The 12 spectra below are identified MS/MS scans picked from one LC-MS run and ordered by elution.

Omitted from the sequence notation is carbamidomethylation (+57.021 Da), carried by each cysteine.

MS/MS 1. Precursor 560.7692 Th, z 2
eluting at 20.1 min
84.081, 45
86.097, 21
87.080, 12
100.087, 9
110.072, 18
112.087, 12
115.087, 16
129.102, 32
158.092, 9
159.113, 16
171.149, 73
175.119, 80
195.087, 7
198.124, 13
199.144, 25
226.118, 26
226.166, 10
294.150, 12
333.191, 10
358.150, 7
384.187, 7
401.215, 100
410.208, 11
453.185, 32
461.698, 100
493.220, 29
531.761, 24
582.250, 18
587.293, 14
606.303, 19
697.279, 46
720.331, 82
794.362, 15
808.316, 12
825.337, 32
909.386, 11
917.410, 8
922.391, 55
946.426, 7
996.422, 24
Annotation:
- 175.119: y1 +R
- 582.250: y4 +EYD
- 697.279: y5 +D
- 825.337: y6 +Q
- 922.391: y7 +P
- 461.698: y7^2
- 199.144: b2 +VV
- 158.092: y1-17
- 808.316: y6-17
- 453.185: y7-17^2
- 171.149: a2
- 198.124: PQ-28 internal
- 226.118: PQ internal
- 112.087: R-17 immonium
Candidate peptides:
1. VVPQDEYDR, very high
Organism: Frankia alni | Precursor neutral mass: 1119.524 Da

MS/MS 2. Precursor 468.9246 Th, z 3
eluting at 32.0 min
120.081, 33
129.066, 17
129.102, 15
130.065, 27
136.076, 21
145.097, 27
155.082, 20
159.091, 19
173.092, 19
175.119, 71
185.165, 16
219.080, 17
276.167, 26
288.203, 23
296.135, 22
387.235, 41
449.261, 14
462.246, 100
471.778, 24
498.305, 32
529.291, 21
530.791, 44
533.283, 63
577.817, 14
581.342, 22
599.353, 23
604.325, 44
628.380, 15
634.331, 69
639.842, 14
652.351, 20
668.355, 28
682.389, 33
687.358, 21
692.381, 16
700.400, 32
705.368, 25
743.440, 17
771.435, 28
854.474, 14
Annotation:
- 175.119: y1 +R
- 276.167: y2 +T
- 462.246: y3 +W
- 533.283: y4 +A
- 634.331: y5 +T
- 705.368: y6 +A
- 498.305: b4
- 599.353: b5 +T
- 700.400: b6 +T
- 771.435: b7 +A
- 687.358: y6-18
- 581.342: b5-18
- 682.389: b6-18
- 854.474: b8-18
- 743.440: a7
- 145.097: TA-28 internal
- 155.082: TA-18 internal
- 173.092: TA internal
- 159.091: W immonium
Candidate peptides:
1. LRVETTATAWTR, very high
Organism: Frankia alni | Precursor neutral mass: 1403.752 Da

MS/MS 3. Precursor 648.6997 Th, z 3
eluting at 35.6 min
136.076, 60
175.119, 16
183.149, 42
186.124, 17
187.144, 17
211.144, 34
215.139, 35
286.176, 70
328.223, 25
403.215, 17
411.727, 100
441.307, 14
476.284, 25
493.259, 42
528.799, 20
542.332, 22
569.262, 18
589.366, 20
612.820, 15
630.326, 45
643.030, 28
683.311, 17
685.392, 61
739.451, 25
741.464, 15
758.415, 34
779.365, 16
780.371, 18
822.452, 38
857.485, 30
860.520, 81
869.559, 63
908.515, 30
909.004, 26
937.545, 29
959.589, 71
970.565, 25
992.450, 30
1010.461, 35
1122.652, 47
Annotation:
- 476.284: y5
- 589.366: y6 +L
- 860.520: y9 +GTL
- 959.589: y10 +V
- 1122.652: y11 +Y
- 186.124: b2 +KG
- 685.392: b7
- 822.452: b8 +H
- 411.727: b8^2
- 493.259: b9^2 +Y
- 403.215: b8-17^2
- 612.820: b12-18^2
- 643.030: prec-17^3
- 136.076: Y immonium
Candidate peptides:
1. KGDAVTIHYVGTLLGSGKK, high
Organism: Frankia alni | Precursor neutral mass: 1943.077 Da
Likely interfering peptide: TLILVKPDGVSR (2+), giving y1 175.119, b2 215.139, b3 328.223, b4 441.307, y7 758.415, y8 857.485, y9 970.565

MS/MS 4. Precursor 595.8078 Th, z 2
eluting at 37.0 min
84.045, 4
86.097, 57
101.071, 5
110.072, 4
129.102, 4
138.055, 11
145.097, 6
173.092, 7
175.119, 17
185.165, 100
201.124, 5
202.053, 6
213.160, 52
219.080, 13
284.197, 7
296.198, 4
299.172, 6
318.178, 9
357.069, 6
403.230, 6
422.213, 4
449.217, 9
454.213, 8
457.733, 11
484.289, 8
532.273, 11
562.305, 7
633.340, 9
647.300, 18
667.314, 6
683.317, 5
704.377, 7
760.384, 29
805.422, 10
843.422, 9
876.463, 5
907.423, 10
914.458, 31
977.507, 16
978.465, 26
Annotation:
- 175.119: y1 +R
- 403.230: y3 +VE
- 532.273: y4 +E
- 647.300: y5 +D
- 760.384: y6 +L
- 907.423: y7 +M(+15.99)
- 454.213: y7^2
- 978.465: y8 +A
- 213.160: b2 +VL
- 284.197: b3 +A
- 843.422: y7-64
- 422.213: y7-64^2
- 914.458: y8-64
- 185.165: a2
- 219.080: AM(+15.99) internal
- 84.045: E-18 immonium
- 86.097: L/I immonium
Candidate peptides:
1. VLAM(+15.99)LDEVER, very high
Organism: Frankia alni | Precursor neutral mass: 1189.601 Da

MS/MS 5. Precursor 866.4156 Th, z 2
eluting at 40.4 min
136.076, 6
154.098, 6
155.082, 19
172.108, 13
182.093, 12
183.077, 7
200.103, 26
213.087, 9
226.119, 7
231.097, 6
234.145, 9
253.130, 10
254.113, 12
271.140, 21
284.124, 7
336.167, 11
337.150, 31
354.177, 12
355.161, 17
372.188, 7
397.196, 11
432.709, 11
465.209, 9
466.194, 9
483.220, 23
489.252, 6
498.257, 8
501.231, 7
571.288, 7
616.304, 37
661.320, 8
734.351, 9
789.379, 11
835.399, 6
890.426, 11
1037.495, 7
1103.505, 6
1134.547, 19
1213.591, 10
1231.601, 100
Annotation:
- 234.145: y2 +SK
- 498.257: y4 +TY
- 661.320: y5 +Y
- 789.379: y7 +GA
- 890.426: y8 +T
- 1037.495: y9 +F
- 1134.547: y10 +P
- 1231.601: y11 +P
- 616.304: y11^2
- 200.103: b2 +QA
- 271.140: b3 +A
- 372.188: b4 +T
- 501.231: b5 +E
- 1213.591: y11-18
- 182.093: b2-18
- 183.077: b2-17
- 253.130: b3-18
- 254.113: b3-17
- 354.177: b4-18
- 355.161: b4-17
- 483.220: b5-18
- 172.108: a2
- 213.087: TE-18 internal
- 231.097: TE internal
- 571.288: PPFTGA internal
- 136.076: Y immonium
Candidate peptides:
1. QAATEPPFTGAYTYSK, very high
Organism: Frankia alni | Precursor neutral mass: 1730.817 Da

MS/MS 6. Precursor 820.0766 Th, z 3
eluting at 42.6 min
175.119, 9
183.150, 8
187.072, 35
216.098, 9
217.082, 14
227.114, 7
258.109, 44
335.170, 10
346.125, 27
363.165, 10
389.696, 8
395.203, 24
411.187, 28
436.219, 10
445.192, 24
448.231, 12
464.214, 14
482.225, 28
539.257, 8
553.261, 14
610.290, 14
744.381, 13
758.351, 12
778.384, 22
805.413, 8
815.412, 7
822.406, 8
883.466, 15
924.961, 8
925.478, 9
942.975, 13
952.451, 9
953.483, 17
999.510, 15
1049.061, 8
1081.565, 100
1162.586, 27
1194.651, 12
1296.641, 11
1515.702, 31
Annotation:
- 227.114: y2 +AH
- 395.203: y4 +PA
- 539.257: y6 +GS
- 389.696: y9^2 +PAA
- 952.451: y11 +SS
- 1162.586: y13 +PI
- 805.413: y18^2
- 953.483: y22^2
- 411.187: b4
- 482.225: b5 +A
- 553.261: b6 +A
- 610.290: b7 +G
- 1296.641: b15
- 924.961: b21^2
- 464.214: b5-18
- 216.098: AGS internal
- 258.109: GEA internal
- 448.231: PAHAA internal
Candidate peptides:
1. (-17.03)-QLGEAAGPAAPAHAAPISSPAAGSPAAH, high
Organism: Frankia alni | Precursor neutral mass: 2457.208 Da
Likely interfering peptide: SEEVLPTPSEANPIR (2+), giving y1 175.119, b2 217.082, b3 346.125, b4 445.192, y8 883.466, y10 1081.565, y11 1194.651

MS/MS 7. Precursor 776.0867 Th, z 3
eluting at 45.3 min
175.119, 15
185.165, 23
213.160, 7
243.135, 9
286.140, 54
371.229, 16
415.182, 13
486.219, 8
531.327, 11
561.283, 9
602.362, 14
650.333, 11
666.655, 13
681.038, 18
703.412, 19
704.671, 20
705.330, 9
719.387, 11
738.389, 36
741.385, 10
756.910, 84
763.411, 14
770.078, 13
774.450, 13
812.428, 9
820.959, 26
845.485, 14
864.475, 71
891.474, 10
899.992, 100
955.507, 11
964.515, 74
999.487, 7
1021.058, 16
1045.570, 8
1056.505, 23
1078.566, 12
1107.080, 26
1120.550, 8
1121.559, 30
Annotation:
- 175.119: y1 +R
- 531.327: y5
- 602.362: y6 +A
- 703.412: y7 +T
- 774.450: y8 +A
- 845.485: y9 +A
- 1045.570: y11 +AE
- 756.910: y15^2
- 820.959: y16^2 +K
- 864.475: y17^2 +S
- 899.992: y18^2 +A
- 964.515: y19^2 +E
- 1021.058: y20^2 +L
- 681.038: y20^3
- 1078.566: y21^2 +D
- 719.387: y21^3
- 1107.080: y22^2 +G
- 738.389: y22^3
- 286.140: b3 +IGD
- 741.385: b14^2
- 812.428: b16^2 +AA
- 650.333: y13-17^2
- 891.474: y18-17^2
- 955.507: y19-18^2
- 770.078: prec-18^3
- 243.135: LE internal
- 415.182: GDLE internal
Candidate peptides:
1. IGDLEASKPVRDAEAATAAVVSR, very high
Organism: Frankia alni | Precursor neutral mass: 2325.238 Da

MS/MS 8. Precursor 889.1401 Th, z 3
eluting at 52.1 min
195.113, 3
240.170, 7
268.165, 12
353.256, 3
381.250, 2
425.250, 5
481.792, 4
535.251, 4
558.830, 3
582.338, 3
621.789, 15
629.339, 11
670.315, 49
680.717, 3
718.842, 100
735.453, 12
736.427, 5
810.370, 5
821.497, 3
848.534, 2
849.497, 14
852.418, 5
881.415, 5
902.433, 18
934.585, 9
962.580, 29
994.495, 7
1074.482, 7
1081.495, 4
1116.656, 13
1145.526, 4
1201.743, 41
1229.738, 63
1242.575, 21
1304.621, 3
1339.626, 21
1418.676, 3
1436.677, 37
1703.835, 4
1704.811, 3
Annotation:
- 629.339: y7
- 902.433: y10 +GSE
- 1074.482: y12 +GD
- 1145.526: y13 +A
- 1242.575: y14 +P
- 621.789: y14^2
- 1339.626: y15 +P
- 670.315: y15^2
- 1436.677: y16 +P
- 718.842: y16^2
- 1703.835: y19 +PGL
- 852.418: y19^2
- 582.338: b6
- 849.497: b9 +PGL
- 425.250: b9^2
- 962.580: b10 +L
- 481.792: b10^2
- 1116.656: b12 +PG
- 558.830: b12^2
- 1229.738: b13 +L
- 1418.676: y16-18
- 821.497: a9
- 934.585: a10
- 1201.743: a13
- 195.113: PP internal
- 268.165: LPG internal
- 381.250: LPGL internal
- 535.251: PPPAGD internal
Candidate peptides:
1. GRPASLPGLLPGLPPPAGDGSEPTAGGAR, high
Organism: Frankia alni | Precursor neutral mass: 2664.398 Da

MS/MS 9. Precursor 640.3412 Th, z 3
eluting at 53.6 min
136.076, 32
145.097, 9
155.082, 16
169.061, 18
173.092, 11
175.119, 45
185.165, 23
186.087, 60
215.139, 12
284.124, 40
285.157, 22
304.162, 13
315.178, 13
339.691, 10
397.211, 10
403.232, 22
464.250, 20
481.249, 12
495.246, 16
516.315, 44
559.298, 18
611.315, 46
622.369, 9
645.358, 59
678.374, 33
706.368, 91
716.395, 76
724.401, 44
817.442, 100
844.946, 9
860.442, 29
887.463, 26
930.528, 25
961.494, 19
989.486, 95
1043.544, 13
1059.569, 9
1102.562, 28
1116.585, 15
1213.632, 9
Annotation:
- 175.119: y1 +R
- 304.162: y2 +E
- 403.232: y3 +V
- 516.315: y4 +L
- 645.358: y5 +E
- 716.395: y6 +A
- 817.442: y7 +T
- 930.528: y8 +L
- 1059.569: y9 +E
- 1116.585: y10 +G
- 315.178: b3 +TGR
- 559.298: b5 +PF
- 706.368: b6 +F
- 860.442: b8 +PG
- 989.486: b9 +E
- 495.246: b9^2
- 1102.562: b10 +L
- 678.374: a6
- 961.494: a9
- 145.097: TA-28 internal
- 155.082: PG internal
- 173.092: TA internal
- 215.139: LT internal
- 284.124: PGE internal
- 397.211: PGEL internal
Candidate peptides:
1. TGRPFFPGELTAELVER, very high
Organism: Frankia alni | Precursor neutral mass: 1918.002 Da

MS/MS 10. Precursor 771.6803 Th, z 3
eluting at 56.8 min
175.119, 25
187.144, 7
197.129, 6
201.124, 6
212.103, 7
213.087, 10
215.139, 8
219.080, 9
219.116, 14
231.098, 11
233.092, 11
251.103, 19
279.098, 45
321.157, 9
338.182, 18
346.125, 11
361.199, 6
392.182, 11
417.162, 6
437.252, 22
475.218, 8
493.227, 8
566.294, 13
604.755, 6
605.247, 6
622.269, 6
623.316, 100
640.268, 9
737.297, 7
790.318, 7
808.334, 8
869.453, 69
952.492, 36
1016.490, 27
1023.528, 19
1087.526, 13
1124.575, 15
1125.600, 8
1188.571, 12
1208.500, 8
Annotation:
- 175.119: y1 +R
- 338.182: y2 +Y
- 437.252: y3 +V
- 566.294: y4 +E
- 623.316: y5 +G
- 869.453: y7 +VF
- 1016.490: y8 +M(+15.99)
- 1087.526: y9 +A
- 1188.571: y10 +T
- 279.098: b2 +YD
- 392.182: b3 +L
- 493.227: b4 +T
- 622.269: b5 +E
- 737.297: b6 +D
- 808.334: b7 +A
- 321.157: y2-17
- 952.492: y8-64
- 1023.528: y9-64
- 1124.575: y10-64
- 475.218: b4-18
- 790.318: b7-18
- 1208.500: b11-18
- 251.103: a2
- 187.144: LT-28 internal
- 197.129: LT-18 internal
- 213.087: TE-18 internal
- 215.139: LT internal
- 219.080: AM(+15.99) internal
- 231.098: TE internal
- 346.125: TED internal
- 417.162: TEDA internal
Candidate peptides:
1. YDLTEDASTETAM(+15.99)VFGEVYR, very high
Organism: Frankia alni | Precursor neutral mass: 2312.019 Da

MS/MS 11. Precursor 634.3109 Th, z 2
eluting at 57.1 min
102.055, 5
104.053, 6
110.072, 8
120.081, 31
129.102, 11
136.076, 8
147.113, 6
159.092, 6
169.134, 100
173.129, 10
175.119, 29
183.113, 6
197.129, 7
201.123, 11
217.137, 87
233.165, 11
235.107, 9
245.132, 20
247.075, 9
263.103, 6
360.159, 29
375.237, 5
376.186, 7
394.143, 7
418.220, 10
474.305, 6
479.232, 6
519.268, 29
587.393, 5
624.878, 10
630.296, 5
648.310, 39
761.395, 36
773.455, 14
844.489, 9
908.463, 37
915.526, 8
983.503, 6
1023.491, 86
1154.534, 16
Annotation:
- 175.119: y1 +R
- 418.220: y3 +GW
- 519.268: y4 +T
- 648.310: y5 +E
- 761.395: y6 +L
- 908.463: y7 +F
- 1023.491: y8 +D
- 1154.534: y9 +M
- 245.132: b2 +LM
- 360.159: b3 +D
- 630.296: y5-18
- 217.137: a2
- 235.107: DF-28 internal
- 247.075: MD internal
- 263.103: DF internal
- 376.186: DFL internal
- 394.143: MDF internal
- 102.055: E immonium
- 104.053: M immonium
- 120.081: F immonium
- 159.092: W immonium
Candidate peptides:
1. LMDFLETGWR, very high
Organism: Frankia alni | Precursor neutral mass: 1266.607 Da
Likely interfering peptide: LSAATAAEIGVAAGELVTVR (3+), giving b2 201.123, y3 375.237, y4 474.305, y7 773.455, y8 844.489, y9 915.526

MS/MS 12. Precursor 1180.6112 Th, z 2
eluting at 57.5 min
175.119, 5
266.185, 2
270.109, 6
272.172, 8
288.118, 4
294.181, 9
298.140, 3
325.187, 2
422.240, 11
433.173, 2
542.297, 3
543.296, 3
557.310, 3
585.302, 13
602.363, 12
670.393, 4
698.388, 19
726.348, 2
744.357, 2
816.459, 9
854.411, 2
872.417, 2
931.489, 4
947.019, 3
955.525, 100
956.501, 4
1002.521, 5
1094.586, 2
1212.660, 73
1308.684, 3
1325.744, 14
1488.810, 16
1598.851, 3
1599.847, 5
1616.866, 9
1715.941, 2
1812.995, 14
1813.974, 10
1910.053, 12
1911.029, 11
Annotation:
- 175.119: y1 +R
- 602.363: y5
- 816.459: y7 +VD
- 931.489: y8 +D
- 1002.521: y9 +A
- 1212.660: y11 +PI
- 1325.744: y12 +I
- 1488.810: y13 +Y
- 1616.866: y14 +Q
- 1715.941: y15 +V
- 1812.995: y16 +P
- 1910.053: y17 +P
- 955.525: y17^2
- 288.118: b3 +EAS
- 744.357: b7
- 872.417: b8 +Q
- 1598.851: y14-18
- 1599.847: y14-17
- 947.019: y17-17^2
- 270.109: b3-18
- 433.173: b4-18
- 726.348: b7-18
- 854.411: b8-18
- 294.181: PPV internal
- 325.187: PVQ internal
- 422.240: PPVQ internal
- 585.302: PPVQY internal
- 698.388: PPVQYI internal
Candidate peptides:
1. EASYPPVQYIPIADVDQSVLR, very high
Organism: Frankia alni | Precursor neutral mass: 2359.208 Da

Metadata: Sample organism: Frankia alni ACN14a. Peptides were produced with trypsin as the protease. Data acquired on Q Exactive.